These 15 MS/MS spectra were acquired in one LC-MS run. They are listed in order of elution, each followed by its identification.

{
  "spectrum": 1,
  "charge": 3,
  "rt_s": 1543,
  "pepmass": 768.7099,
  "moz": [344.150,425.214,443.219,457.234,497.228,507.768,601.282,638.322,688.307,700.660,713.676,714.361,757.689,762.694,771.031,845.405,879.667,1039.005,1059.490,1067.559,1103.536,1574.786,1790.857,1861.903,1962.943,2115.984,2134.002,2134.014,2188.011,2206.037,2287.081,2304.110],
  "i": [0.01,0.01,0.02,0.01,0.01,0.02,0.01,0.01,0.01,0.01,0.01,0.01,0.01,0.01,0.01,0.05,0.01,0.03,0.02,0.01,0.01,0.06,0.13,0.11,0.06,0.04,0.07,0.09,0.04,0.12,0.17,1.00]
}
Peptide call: VAGNTATDFANIDKAPEERER
Match probability: 90%
Close rivals: -
Theoretical neutral mass: 2303.1142 Da
Annotation: 507.768 y8++, 714.361 y12++, 1574.786 y13 +F, 845.405 y14++ +D, 1790.857 y15 +T, 1861.903 y16 +A, 1962.943 y17 +T, 1039.005 y18++ +N, 2134.014 y19 +G, 443.219 b5, 2115.984 y19-H2O, 2188.011 y20-NH3, 425.214 b5-H2O, 497.228 b6-NH3, 762.694 precursor-H2O+++, 2304.110 precursor

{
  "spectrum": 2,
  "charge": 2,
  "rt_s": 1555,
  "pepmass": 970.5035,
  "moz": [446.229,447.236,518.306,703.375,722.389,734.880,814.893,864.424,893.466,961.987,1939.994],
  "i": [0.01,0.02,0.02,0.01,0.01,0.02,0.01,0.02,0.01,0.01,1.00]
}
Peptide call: VIVC(+57.02)HLGNGSSISAVQNGK
Match probability: 90%
Close rivals: -
Theoretical neutral mass: 1938.9945 Da
Annotation: 446.229 y4, 703.375 y7 +SAV, 734.880 y15++, 814.893 y16++ +C(+57.02), 864.424 y17++ +V, 722.389 b6, 893.466 b8 +GN, 961.987 precursor-NH3++, 1939.994 precursor

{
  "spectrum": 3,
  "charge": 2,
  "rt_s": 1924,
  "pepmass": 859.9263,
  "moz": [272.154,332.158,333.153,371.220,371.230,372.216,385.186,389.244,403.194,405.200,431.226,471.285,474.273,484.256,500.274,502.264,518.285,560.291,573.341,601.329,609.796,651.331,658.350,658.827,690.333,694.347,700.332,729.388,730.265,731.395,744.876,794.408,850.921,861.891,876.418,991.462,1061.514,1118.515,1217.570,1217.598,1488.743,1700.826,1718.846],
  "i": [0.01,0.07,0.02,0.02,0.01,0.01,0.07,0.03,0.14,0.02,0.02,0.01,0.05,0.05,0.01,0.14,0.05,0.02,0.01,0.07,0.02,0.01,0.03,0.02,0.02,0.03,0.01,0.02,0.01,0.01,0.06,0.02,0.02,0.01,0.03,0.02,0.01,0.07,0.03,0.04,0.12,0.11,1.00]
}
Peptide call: MVTAVVGANWGDEGKGK
Match probability: 99%
Close rivals: -
Theoretical neutral mass: 1717.8458 Da
Annotation: 389.244 y4, 518.285 y5 +E, 690.333 y7 +GD, 876.418 y8 +W, 1061.514 y10 +AN, 1118.515 y11 +G, 1217.598 y12 +V, 658.827 y13++ +V, 694.347 y14++ +A, 1488.743 y15 +T, 744.876 y15++, 794.408 y16++ +V, 332.158 b3 +MVT, 403.194 b4 +A, 502.264 b5 +V, 601.329 b6 +V, 658.350 b7 +G, 729.388 b8 +A, 372.216 y4-NH3, 500.274 y5-H2O, 385.186 b4-H2O, 484.256 b5-H2O, 474.273 a5, 573.341 a6, 850.921 precursor-H2O++, 1718.846 precursor

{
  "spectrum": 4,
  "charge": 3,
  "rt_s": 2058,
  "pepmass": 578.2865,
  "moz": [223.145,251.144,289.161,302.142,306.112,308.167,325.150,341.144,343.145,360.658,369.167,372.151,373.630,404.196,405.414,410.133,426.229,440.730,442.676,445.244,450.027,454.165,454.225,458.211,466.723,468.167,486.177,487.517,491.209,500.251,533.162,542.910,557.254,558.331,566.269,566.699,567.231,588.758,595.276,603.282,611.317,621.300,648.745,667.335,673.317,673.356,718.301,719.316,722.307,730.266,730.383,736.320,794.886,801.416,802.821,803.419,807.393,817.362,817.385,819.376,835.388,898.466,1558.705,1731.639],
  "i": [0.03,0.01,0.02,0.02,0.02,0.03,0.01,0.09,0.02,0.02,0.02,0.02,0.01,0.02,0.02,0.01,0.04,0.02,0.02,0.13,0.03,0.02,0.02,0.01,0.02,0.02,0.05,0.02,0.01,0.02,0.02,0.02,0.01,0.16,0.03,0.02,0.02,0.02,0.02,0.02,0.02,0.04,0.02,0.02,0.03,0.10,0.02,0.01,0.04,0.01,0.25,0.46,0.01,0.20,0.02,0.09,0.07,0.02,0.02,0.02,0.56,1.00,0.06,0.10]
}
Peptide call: YIGADTDVPAGDIGVGGR
Match probability: 99%
Close rivals: -
Theoretical neutral mass: 1731.8428 Da
Annotation: 289.161 y3 +GGR, 445.244 y5 +GV, 558.331 y6 +I, 673.356 y7 +D, 730.383 y8 +G, 801.416 y9 +A, 898.466 y10 +P, 621.300 b6, 736.320 b7 +D, 835.388 b8 +V, 440.730 y10-H2O++, 603.282 b6-H2O, 718.301 b7-H2O, 817.362 b8-H2O, 341.144 int. PAGD, 454.225 int. PAGDI

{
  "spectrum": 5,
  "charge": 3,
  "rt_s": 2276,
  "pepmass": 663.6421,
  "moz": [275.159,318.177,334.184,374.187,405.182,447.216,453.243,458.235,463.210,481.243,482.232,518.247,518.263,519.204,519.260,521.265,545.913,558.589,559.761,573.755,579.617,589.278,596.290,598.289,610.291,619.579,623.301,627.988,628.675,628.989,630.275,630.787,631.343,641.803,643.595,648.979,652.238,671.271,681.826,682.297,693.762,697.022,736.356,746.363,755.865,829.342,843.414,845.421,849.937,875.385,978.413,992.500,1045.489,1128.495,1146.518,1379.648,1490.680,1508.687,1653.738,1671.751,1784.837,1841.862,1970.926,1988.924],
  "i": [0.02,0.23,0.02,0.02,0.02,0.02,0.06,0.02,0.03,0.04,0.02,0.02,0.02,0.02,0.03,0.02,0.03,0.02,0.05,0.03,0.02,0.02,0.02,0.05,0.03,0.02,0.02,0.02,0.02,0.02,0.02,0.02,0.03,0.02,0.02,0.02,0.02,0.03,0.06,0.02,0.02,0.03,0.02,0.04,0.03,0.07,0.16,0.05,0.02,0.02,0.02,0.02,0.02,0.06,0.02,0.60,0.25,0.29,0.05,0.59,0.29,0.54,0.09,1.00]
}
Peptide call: FGLYEPSHGSAPDIAGQDK
Match probability: 99%
Close rivals: -
Theoretical neutral mass: 1987.9276 Da
Annotation: 447.216 y4, 518.263 y5 +A, 631.343 y6 +I, 746.363 y7 +D, 843.414 y8 +P, 598.289 y12++, 641.803 y13++ +S, 1379.648 y14 +P, 1508.687 y15 +E, 1671.751 y16 +Y, 1784.837 y17 +L, 1841.862 y18 +G, 318.177 b3 +FGL, 481.243 b4 +Y, 610.291 b5 +E, 1146.518 b11, 573.755 b11++, 736.356 b14++ +PDI, 589.278 y12-H2O++, 681.826 y14-NH3++, 1490.680 y15-H2O, 1653.738 y16-H2O, 1128.495 b11-H2O, 1988.924 precursor

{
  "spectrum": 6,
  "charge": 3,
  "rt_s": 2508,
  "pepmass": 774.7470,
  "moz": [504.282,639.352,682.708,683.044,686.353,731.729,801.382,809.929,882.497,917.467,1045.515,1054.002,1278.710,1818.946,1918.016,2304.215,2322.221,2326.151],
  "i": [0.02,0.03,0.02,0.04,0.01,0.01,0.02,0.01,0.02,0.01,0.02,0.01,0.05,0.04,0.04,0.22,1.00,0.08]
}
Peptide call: EFKVEANVGAPQVAYKETITK
Match probability: 90%
Close rivals: -
Theoretical neutral mass: 2321.2267 Da
Annotation: 882.497 y7, 639.352 y11++, 809.929 y15++, 1818.946 y17 +EA, 1918.016 y18 +V, 682.708 y19+++ +K, 731.729 y20+++ +F, 504.282 b4, 917.467 b8, 1045.515 b10 +GA, 686.353 b6-H2O, 801.382 b7-NH3, 2322.221 precursor, 683.044 y19+++ isotope

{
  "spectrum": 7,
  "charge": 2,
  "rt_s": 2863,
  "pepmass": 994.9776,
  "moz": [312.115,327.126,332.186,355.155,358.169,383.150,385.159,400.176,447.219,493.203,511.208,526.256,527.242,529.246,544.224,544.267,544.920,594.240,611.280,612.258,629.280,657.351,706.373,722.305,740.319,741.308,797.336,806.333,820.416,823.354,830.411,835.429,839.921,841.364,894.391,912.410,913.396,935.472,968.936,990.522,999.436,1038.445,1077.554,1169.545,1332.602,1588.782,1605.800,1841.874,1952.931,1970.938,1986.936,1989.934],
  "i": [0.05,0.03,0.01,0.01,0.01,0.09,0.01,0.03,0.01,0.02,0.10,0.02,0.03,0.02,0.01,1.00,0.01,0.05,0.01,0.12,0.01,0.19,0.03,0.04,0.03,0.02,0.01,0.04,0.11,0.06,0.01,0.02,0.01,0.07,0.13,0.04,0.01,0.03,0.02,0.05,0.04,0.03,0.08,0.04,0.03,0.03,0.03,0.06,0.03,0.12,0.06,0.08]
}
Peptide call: (-17.03)-QAEAQTQTASGLYIPDNAK
Match probability: 99%
Close rivals: -
Theoretical neutral mass: 1987.9487 Da
Annotation: 447.219 y4, 544.267 y5 +P, 657.351 y6 +I, 820.416 y7 +Y, 990.522 y9 +GL, 1077.554 y10 +S, 312.115 b3 +(-17.03)-QAE, 383.150 b4 +A, 511.208 b5 +Q, 612.258 b6 +T, 740.319 b7 +Q, 841.364 b8 +T, 912.410 b9 +A, 999.436 b10 +S, 1169.545 b12 +GL, 1332.602 b13 +Y, 526.256 y5-H2O, 527.242 y5-NH3, 1588.782 y15-H2O, 830.411 y16-H2O++, 493.203 b5-H2O, 722.305 b7-H2O, 823.354 b8-H2O, 894.391 b9-H2O, 1038.445 b11-H2O, 327.126 int. PDN, 358.169 int. QTQ

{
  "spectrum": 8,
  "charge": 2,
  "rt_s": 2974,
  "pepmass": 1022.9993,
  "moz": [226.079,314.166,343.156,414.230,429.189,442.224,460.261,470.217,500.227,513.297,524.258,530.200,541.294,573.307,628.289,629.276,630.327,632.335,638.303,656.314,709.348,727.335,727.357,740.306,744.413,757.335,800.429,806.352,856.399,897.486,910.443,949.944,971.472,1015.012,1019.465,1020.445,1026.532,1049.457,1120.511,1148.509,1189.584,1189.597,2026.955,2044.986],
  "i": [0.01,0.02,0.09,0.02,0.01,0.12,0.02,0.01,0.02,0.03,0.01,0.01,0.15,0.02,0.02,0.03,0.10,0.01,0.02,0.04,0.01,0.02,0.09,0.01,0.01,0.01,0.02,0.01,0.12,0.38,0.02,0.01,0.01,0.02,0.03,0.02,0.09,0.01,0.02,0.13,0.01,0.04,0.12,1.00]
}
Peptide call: VQDVVDAEYEPGLGNGGLGR
Match probability: 99%
Close rivals: -
Theoretical neutral mass: 2043.9861 Da
Annotation: 573.307 y6, 630.327 y7 +G, 800.429 y9 +GL, 897.486 y10 +P, 1026.532 y11 +E, 1189.597 y12 +Y, 343.156 b3 +VQD, 442.224 b4 +V, 541.294 b5 +V, 656.314 b6 +D, 727.357 b7 +A, 856.399 b8 +E, 1019.465 b9 +Y, 1148.509 b10 +E, 524.258 b5-NH3, 638.303 b6-H2O, 709.348 b7-H2O, 414.230 a4, 513.297 a5, 1120.511 a10, 2044.986 precursor

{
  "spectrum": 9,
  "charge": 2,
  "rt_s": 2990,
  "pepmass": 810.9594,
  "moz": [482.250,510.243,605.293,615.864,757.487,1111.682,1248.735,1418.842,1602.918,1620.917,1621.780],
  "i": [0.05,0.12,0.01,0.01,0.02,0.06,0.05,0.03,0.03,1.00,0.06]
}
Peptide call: MAGLHPSAVVIVATVR
Match probability: 90%
Close rivals: -
Theoretical neutral mass: 1619.9181 Da
Annotation: 757.487 y7, 1111.682 y11, 1248.735 y12 +H, 1418.842 y14 +GL, 510.243 b5, 482.250 b10++, 615.864 y12-H2O++, 1620.917 precursor

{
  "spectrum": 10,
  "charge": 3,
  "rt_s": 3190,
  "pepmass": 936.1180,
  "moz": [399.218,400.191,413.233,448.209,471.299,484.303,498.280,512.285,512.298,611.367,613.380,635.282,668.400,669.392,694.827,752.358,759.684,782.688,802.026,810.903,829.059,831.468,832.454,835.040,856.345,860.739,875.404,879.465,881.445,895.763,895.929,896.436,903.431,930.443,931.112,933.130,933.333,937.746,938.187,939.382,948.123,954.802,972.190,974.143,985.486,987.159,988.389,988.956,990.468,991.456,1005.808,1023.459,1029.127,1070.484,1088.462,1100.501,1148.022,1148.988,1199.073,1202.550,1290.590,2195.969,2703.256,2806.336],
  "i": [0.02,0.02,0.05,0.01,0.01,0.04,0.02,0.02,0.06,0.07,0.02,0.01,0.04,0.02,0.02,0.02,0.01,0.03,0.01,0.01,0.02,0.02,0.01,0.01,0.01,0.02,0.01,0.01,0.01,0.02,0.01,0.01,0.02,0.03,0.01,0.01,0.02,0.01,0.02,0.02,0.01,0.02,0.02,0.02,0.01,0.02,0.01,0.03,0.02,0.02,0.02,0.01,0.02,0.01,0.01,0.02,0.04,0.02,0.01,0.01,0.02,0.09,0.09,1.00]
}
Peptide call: ILGEVVGYGATGDAYHITSPAEDGSGAAK
Match probability: 90%
Close rivals: -
Theoretical neutral mass: 2805.3457 Da
Annotation: 752.358 y15++, 2195.969 y23, 1148.022 y24++ +V, 1290.590 y27++ +GEV, 413.233 b4, 512.298 b5 +V, 611.367 b6 +V, 668.400 b7 +G, 831.468 b8 +Y, 930.443 precursor-NH3+++, 2806.336 precursor

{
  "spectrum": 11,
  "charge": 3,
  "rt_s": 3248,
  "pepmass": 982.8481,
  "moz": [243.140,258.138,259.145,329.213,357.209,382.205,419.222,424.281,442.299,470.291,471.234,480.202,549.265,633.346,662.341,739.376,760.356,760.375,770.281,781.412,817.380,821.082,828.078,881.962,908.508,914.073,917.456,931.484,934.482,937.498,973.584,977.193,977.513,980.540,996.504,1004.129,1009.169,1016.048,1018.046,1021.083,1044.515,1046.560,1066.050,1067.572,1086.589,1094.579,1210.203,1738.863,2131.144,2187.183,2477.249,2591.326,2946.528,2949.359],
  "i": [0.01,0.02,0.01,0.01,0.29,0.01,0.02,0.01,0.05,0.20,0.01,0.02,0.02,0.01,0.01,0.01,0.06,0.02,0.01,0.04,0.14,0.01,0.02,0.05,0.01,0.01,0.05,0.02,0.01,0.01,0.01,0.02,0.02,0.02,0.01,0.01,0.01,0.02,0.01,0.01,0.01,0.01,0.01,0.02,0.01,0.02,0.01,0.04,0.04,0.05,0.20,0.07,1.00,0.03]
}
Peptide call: SGIVLPGQAKEKPQQAEVVAVGPGGMVDGK
Match probability: 90%
Close rivals: -
Theoretical neutral mass: 2945.5644 Da
Annotation: 549.265 y5, 760.356 y8 +PGG, 817.380 y9 +G, 1738.863 y18, 2477.249 y25, 258.138 b3 +SGI, 357.209 b4 +V, 470.291 b5 +L, 980.540 b19++, 1016.048 b20++ +A, 2187.183 b22 +VG, 329.213 a4, 442.299 a5, 2946.528 precursor

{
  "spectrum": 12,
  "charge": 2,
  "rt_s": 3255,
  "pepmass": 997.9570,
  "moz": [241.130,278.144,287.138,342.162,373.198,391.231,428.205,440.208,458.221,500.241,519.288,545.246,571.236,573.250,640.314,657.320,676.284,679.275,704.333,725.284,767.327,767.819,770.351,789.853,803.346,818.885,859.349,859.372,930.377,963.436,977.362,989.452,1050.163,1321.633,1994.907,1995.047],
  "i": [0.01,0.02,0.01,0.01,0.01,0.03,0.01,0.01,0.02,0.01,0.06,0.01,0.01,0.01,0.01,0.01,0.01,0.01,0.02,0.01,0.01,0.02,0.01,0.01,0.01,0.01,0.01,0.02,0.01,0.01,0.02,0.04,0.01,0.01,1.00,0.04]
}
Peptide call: ATGEVMSIC(+57.02)HNFEGALMK
Match probability: 90%
Close rivals: -
Theoretical neutral mass: 1993.9060 Da
Annotation: 391.231 y3 +LMK, 519.288 y5 +GA, 818.885 y14++, 458.221 b5, 676.284 b7 +MS, 767.327 b14++, 859.372 b16++ +AL, 440.208 b5-H2O, 989.452 precursor-NH3++

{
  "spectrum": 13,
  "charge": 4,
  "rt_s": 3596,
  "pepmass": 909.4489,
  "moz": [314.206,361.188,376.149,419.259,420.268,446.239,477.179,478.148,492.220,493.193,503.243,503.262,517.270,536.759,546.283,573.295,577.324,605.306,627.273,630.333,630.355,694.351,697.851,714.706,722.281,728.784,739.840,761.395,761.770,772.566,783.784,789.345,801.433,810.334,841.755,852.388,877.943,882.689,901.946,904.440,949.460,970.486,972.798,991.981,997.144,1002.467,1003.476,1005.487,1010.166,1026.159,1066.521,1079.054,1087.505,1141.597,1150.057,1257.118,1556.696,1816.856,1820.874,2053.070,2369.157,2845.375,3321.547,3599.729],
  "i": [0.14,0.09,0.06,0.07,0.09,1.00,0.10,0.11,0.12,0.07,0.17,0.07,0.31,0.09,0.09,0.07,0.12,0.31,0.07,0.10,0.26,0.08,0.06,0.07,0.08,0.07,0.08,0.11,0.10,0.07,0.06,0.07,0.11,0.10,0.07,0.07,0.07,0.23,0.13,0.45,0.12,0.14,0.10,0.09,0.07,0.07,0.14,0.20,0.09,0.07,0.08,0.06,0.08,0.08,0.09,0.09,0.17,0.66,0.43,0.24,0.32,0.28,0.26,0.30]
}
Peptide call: TIVYNVNHQGLTNEDKIISAASC(+57.02)TTNC(+57.02)LAPMAK
Match probability: 90%
Close rivals: -
Theoretical neutral mass: 3633.7589 Da
Annotation: 446.239 y4, 517.270 y5 +A, 630.355 y6 +L, 904.440 y8 +NC(+57.02), 1005.487 y9 +T, 503.243 y9++, 3321.547 y30, 314.206 b3 +TIV, 970.486 b17++, 2053.070 b18 +I, 1141.597 b21++ +SAA, 761.395 b21+++, 2369.157 b22 +S, 2845.375 b26, 1002.467 b27+++ +C(+57.02), 573.295 b5-H2O

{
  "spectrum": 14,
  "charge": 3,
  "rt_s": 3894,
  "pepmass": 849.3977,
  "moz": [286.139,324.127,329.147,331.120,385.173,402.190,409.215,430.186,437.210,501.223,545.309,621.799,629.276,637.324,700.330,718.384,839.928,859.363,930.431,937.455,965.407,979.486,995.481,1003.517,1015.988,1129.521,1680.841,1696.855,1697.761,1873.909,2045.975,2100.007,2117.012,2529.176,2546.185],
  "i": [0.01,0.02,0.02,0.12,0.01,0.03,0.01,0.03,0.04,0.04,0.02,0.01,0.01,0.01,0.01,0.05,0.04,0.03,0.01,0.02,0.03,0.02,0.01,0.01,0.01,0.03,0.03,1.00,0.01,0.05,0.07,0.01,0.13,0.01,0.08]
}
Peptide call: TNDVAGDGTTTATVLAQAMVHEGMR
Match probability: 90%
Close rivals: -
Theoretical neutral mass: 2545.1901 Da
Annotation: 629.276 y5, 930.431 y8 +AMV, 1129.521 y10 +AQ, 621.799 y11++ +L, 1873.909 y18, 937.455 y18++, 2045.975 y20 +GD, 2117.012 y21 +A, 331.120 b3 +TND, 430.186 b4 +V, 501.223 b5 +A, 2100.007 y21-NH3, 2546.185 precursor, 286.139 int. DVA, 324.127 int. HEG

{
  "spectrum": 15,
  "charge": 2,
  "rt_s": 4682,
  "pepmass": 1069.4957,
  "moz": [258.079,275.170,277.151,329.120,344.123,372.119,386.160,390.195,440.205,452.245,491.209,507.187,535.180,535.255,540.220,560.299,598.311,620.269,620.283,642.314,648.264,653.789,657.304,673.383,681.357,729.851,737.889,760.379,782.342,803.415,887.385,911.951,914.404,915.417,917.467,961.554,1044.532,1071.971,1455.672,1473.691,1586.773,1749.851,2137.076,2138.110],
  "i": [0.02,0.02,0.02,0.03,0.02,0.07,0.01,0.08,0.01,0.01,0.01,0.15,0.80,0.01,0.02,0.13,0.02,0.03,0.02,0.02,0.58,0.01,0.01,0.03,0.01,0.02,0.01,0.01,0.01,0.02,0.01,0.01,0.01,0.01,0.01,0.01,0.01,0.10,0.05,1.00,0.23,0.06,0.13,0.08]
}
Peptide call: C(+57.02)DIYLPC(+57.02)ATQNELGLDGAK
Match probability: 90%
Close rivals: -
Theoretical neutral mass: 2136.9820 Da
Annotation: 275.170 y3 +GAK, 390.195 y4 +D, 560.299 y6 +GL, 673.383 y7 +L, 1044.532 y10 +QNE, 1473.691 y14, 1586.773 y15 +L, 1749.851 y16 +Y, 1455.672 y14-H2O, 277.151 int. IY

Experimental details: The sample was digested using trypsin.